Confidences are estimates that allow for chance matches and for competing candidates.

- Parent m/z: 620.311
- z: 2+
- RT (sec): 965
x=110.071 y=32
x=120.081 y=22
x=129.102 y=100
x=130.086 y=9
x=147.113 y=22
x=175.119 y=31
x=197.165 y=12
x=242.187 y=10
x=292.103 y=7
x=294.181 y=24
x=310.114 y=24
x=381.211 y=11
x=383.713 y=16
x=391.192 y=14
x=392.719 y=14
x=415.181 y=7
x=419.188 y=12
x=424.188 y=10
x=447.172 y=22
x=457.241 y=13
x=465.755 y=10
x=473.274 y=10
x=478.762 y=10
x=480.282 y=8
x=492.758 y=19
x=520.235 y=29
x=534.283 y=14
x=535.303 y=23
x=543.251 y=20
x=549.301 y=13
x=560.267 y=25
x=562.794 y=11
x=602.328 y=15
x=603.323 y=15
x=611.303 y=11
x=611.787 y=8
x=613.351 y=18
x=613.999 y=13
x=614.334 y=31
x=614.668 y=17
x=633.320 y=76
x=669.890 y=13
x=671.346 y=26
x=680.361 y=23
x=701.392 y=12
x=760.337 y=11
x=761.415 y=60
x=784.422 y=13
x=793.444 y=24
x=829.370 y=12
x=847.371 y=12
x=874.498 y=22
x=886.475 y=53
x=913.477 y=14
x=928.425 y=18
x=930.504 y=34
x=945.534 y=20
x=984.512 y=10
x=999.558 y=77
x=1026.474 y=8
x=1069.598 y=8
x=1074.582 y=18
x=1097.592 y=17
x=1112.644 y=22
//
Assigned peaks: y(1) +K = 147.113; y(2) +F = 294.181; y(4) +SV = 480.282; y(6) +AE = 680.361; y(7) +I = 793.444; y(8) +H = 930.504; y(8)++ = 465.755; y(9)++ +H = 534.283; y(10)++ +G = 562.794; b(3) +DGH = 310.114; b(4) +H = 447.172; b(7) +IAE = 760.337; b(8) +S = 847.371; b(8)++ = 424.188; y(1)-H2O = 129.102; y(1)-NH3 = 130.086; y(8)-NH3 = 913.477; y(8)-NH3++ = 457.241; b(3)-H2O = 292.103; b(8)-H2O++ = 415.181; b(9)-H2O = 928.425; precursor-H2O++ = 611.303; imm(H) = 110.071; imm(F) = 120.081
Top hit: DGHHIAESVFK, 99%
Explained intensity: 36% | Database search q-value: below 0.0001 | Source protein: Imidazoleglycerol-phosphate dehydratase (hisB, B2UL23) | Taxon: Akkermansia muciniphila
Likely co-fragmented peptide: REQEKIEALKLESER, 3+, precursor 620.01. Ions: y(1) = 175.119; y(3) = 391.192; y(4) = 520.235; b(4) = 543.251; y(5) = 633.320; b(5) = 671.346; y(6) = 761.415; y(7) = 874.498; y(8) = 945.534; b(8) = 984.512; y(9) = 1074.582; b(9) = 1097.592

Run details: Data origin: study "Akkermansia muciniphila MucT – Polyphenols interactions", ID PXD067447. The biological material was derived from Akkermansia muciniphila ATCC BAA-835. Conditions of this sample: strain: MucT (ATCC BAA-835); material: cells; medium: basal medium; treatment: vehicle control; time: 21 h. Digestion enzyme: trypsin. Run on Orbitrap Exploris 480, fragmented with HCD.